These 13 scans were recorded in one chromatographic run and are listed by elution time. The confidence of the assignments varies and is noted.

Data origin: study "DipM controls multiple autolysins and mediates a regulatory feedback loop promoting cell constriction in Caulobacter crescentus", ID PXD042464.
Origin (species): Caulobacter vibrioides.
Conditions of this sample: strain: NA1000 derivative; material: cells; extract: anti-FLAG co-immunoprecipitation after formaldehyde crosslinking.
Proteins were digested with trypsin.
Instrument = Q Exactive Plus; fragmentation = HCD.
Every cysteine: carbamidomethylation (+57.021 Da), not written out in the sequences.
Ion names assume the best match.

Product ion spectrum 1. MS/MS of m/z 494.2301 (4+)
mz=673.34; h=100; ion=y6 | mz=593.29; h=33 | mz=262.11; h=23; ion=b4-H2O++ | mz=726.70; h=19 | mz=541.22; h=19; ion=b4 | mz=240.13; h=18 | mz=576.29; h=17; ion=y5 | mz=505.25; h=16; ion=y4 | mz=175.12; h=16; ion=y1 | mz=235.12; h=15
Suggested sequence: HCDKAIGM(ox)DEKPAQAMR [90%]
Precursor error: -0.2 ppm; Matched intensity: 69%; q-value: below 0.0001

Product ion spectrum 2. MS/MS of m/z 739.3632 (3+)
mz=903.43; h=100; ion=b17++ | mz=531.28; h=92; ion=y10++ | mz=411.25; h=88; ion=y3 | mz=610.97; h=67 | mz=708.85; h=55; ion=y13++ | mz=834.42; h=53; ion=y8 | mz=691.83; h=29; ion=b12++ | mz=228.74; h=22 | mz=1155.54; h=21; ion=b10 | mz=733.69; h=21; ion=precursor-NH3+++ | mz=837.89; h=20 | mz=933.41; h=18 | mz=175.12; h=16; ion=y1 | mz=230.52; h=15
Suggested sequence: SALDRQEPEEARPGPGDHVR [90%]
Precursor error: -2.4 ppm; Matched intensity: 77%; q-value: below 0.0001

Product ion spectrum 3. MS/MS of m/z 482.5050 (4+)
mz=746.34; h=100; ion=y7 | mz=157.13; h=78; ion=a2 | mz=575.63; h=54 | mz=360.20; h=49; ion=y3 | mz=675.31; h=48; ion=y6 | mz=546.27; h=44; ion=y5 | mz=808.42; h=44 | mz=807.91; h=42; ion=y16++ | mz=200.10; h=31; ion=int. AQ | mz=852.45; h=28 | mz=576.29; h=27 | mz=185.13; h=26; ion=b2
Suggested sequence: LAQGGGLKVNDKAEADANR [90%]
Precursor error: -0.5 ppm; Matched intensity: 73%; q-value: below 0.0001

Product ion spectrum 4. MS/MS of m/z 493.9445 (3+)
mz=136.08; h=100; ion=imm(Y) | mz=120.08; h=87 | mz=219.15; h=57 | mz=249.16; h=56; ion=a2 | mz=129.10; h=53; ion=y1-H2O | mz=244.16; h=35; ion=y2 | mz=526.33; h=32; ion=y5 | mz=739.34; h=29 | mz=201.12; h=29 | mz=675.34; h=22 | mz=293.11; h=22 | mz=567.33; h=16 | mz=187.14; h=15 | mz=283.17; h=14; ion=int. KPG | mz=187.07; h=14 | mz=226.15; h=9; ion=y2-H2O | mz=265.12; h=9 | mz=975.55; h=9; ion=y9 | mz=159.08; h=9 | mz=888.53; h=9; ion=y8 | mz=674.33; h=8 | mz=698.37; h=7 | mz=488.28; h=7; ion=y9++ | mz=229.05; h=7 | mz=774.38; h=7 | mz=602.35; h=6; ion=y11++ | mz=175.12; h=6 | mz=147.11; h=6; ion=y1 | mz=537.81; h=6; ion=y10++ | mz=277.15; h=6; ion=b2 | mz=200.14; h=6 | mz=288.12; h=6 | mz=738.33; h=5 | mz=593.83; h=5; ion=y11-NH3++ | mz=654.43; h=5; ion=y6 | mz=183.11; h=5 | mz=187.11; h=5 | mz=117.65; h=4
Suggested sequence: LYEVSYAKPGKPK [99%]
Precursor error: -1.1 ppm; Matched intensity: 49%; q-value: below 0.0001

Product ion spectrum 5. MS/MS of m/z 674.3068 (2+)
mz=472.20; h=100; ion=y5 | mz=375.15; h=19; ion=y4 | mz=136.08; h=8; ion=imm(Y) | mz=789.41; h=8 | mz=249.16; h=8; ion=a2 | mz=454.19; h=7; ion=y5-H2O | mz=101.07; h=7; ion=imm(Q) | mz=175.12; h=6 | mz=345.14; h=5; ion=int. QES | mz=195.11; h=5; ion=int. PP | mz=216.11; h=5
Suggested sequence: YLQESPSAPPSGD [60%]

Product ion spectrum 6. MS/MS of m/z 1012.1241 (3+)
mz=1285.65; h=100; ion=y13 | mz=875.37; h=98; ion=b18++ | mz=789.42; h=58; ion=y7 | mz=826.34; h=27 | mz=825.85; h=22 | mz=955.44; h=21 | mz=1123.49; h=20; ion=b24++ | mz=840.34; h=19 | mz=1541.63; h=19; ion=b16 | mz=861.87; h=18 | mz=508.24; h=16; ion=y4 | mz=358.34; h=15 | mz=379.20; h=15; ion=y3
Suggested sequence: GDQGRPAAEACGPGCGHAPGADGVPALEMTK [60%]

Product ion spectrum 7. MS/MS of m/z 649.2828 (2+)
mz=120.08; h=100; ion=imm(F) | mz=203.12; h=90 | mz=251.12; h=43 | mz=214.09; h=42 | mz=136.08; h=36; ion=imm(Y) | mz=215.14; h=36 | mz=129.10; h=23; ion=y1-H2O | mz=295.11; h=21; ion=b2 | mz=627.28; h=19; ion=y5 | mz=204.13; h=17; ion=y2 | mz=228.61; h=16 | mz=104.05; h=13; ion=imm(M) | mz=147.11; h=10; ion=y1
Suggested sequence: FM(ox)NYVMYEGK [90%]
Precursor error: -0.6 ppm; Matched intensity: 51%; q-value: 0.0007

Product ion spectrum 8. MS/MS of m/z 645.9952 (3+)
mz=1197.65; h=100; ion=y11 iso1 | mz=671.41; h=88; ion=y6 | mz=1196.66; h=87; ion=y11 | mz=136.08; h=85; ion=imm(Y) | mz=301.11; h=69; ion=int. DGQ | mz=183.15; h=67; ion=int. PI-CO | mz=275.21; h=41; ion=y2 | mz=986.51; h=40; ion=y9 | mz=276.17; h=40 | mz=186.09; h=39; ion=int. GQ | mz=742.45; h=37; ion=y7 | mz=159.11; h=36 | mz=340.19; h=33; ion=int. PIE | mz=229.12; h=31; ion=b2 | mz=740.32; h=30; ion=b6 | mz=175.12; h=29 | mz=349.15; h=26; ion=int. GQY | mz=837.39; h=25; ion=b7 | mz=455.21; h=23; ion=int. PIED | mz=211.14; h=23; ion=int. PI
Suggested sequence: IDGQYYPIEDAPALDKK [90%]
Precursor error: +0.6 ppm; Matched intensity: 89%; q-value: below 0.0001

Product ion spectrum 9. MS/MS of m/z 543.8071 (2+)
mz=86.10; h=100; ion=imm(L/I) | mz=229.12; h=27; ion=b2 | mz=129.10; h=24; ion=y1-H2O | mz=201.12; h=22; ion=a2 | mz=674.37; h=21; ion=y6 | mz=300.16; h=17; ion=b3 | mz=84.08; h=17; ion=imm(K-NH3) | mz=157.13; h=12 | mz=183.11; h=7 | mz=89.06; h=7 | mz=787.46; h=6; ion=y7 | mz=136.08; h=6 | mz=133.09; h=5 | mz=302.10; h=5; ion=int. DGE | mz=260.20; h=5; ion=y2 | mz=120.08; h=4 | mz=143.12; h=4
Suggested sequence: LDAIDGELLK [90%]
Precursor error: +2.6 ppm; Matched intensity: 84%; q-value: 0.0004

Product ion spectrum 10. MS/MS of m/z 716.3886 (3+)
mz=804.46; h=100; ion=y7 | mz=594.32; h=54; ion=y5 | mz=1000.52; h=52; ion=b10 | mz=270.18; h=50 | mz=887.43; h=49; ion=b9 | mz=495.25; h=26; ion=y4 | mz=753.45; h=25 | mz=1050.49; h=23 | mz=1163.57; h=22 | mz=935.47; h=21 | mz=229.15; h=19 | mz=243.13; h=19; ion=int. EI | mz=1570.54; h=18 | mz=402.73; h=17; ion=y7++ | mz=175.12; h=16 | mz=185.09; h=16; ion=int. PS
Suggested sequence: GLM(ox)AKPSGEIIETPIVSNFK [90%]
Precursor error: +4.5 ppm; Matched intensity: 63%; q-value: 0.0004
Likely also present: LGVLDSEVISMNR (2+, m/z 716.88): y1 175.12, b3 270.18, y8 935.47, y9 1050.49, y10 1163.57

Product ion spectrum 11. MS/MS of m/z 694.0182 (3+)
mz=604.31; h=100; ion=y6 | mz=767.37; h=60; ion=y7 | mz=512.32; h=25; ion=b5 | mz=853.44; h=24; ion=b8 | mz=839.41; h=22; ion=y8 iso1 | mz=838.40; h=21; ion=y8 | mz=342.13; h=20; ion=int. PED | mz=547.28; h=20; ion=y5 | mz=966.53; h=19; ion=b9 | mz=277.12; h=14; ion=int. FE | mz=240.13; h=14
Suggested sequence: KNVVAPEDIFEAYGVDSAR [90%]
Precursor error: +2.6 ppm; Matched intensity: 96%; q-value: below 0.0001

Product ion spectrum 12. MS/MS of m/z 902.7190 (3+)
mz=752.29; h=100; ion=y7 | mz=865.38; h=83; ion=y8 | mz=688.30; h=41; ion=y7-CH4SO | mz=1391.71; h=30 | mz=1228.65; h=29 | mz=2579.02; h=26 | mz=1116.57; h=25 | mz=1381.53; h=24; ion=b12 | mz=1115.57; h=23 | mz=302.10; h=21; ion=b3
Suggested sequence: ADDM(ox)SFNPTRDDFEALLNDSM(ox)GGR [60%]

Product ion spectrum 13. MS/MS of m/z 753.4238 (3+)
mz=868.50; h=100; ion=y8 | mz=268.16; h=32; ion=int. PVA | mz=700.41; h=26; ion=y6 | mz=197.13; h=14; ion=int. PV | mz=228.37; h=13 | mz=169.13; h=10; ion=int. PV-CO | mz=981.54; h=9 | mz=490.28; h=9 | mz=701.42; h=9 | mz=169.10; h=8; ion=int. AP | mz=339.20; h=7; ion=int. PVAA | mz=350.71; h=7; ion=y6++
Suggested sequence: VTPVEAPTSVPVAAAPAPLPAFR [60%]